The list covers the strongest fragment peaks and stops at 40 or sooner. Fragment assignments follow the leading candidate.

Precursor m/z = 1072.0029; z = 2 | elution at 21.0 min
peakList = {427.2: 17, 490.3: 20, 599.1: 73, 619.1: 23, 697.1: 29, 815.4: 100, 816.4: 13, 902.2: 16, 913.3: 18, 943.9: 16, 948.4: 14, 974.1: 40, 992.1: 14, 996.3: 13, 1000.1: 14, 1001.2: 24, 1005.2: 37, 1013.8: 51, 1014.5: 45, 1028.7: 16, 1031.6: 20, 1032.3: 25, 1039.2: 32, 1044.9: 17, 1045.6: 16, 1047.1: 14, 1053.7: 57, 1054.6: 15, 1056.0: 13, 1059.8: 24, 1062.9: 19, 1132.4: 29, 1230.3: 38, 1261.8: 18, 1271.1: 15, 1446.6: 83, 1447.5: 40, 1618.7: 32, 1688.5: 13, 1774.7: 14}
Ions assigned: {"490.3": "y(2)", "619.1": "y(3)", "815.4": "y(5)", "1045.6": "y(7)", "1132.4": "y(8)", "1261.8": "y(9)", "1446.6": "y(11)", "1618.7": "y(13)", "697.1": "b(4)", "427.2": "b(2)-H3PO4", "599.1": "b(4)-H3PO4", "913.3": "b(7)-H3PO4", "1230.3": "b(10)-H3PO4", "1062.9": "precursor-H2O 2+", "816.4": "y(5) iso1", "1447.5": "y(11) iso1"}
Top candidate: [TMT6plex]-QS[Phospho]GDGQESTEPVENK[TMT6plex], confident
Modified residues: a TMT 6/10/11-plex tag on the N-terminus, phosphorylation on S2 and a TMT 6/10/11-plex tag on K15; Formula: C79[13C]8H142N21[15N]2O37P; Monoisotopic mass: 2141.9884 Da; Precursor mass error: +1.3 ppm; Bond coverage: 8 of 14; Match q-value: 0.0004; Organism: Mus musculus; Precursor neutral mass: 2141.991 Da

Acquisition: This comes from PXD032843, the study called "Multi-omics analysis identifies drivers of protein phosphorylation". The sample was prepared from Mus musculus. Sample details: strain: Collaborative Cross strains (mixed in multiplex); material: liver; treatment: fasted 6 hours; extract: Fe-NTA phosphopeptide enrichment; multiplexed samples: male and female mice of 58 Collaborative Cross strains plus pooled reference. Proteolysis was carried out with trypsin. The experiment used CID for fragmentation. MS2 resolution: low (0.5 m/z tolerance).